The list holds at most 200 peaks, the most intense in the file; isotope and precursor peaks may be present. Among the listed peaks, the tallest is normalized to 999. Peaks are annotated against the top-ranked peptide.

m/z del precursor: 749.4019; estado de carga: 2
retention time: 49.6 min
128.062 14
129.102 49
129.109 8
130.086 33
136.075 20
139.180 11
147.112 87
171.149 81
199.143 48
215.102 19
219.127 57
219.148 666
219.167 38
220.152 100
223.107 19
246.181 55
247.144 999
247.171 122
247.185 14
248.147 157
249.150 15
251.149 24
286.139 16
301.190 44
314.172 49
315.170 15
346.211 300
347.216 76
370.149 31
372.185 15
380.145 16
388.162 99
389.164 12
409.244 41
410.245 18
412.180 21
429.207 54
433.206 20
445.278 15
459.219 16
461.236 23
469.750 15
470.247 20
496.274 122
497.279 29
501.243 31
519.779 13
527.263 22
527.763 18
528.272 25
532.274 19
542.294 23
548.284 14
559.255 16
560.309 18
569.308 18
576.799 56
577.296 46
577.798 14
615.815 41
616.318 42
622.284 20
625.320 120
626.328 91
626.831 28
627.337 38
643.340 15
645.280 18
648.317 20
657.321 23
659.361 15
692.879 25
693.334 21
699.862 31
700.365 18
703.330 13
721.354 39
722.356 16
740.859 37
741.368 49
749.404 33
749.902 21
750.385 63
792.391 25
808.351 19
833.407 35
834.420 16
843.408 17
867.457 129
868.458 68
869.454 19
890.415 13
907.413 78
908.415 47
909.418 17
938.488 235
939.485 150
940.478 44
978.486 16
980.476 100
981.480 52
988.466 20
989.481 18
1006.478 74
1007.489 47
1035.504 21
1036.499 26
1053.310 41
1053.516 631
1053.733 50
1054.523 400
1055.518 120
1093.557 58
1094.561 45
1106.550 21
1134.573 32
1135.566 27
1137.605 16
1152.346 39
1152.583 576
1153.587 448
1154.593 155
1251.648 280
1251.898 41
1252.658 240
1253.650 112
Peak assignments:
129.102 y1-18
130.086 y1-17
136.075 immonium Y
147.112 y1
171.149 internal VV-28
199.143 internal VV
215.102 internal VD
219.148 a2
220.152 a2 iso1
246.181 y2
247.144 b2
247.185 y2 iso1
248.147 b2 iso1
249.150 b2 iso2
286.139 internal VDA
314.172 internal VVD
346.211 b3
347.216 b3 iso1
372.185 internal K(gg)E
380.145 internal ESY
409.244 y3
410.245 y3 iso1
429.207 internal DAK(gg)
445.278 b4
459.219 internal K(gg)ES
461.236 y7-17^2
469.750 y7^2
496.274 y4
497.279 y4 iso1
527.263 y8^2
527.763 y8^2 iso1
542.294 b5-18
560.309 b5
576.799 y9^2
577.296 y9^2 iso1
577.798 y9^2 iso2
622.284 internal K(gg)ESY
625.320 y5
626.328 y5 iso1
627.337 y5 iso2
699.862 y11^2
700.365 y11^2 iso1
749.404 prec^2
749.902 prec^2 iso1
867.457 y6
868.458 y6 iso1
869.454 y6 iso2
938.488 y7
939.485 y7 iso1
1035.504 y8-18
1036.499 y8-17
1053.516 y8
1054.523 y8 iso1
1055.518 y8 iso2
1134.573 y9-18
1152.583 y9
1153.587 y9 iso1
1154.593 y9 iso2
1251.648 y10
1252.658 y10 iso1
Match: VFVVDAK(gg)ESYVK - 99%
Mods: a diglycine remnant of ubiquitin on K7
Precursor mass error: +1.2 ppm
Backbone bonds with an ion: 11 of 11
From protein: Myosin-4 (Myh4, Q5SX39)
Residues: 38-49
Taxon: Mus musculus
Measured neutral mass: 1496.789 Da
Order not fixed by the main ion series: none

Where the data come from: The sample is from Mus musculus. The sample: material: tibialis anterior muscle (pooled); extract: diGly (K-ε-GG) ubiquitin remnant peptide enrichment. The enzyme used for digestion was trypsin. Instrument and fragmentation method: Orbitrap Fusion Lumos, HCD.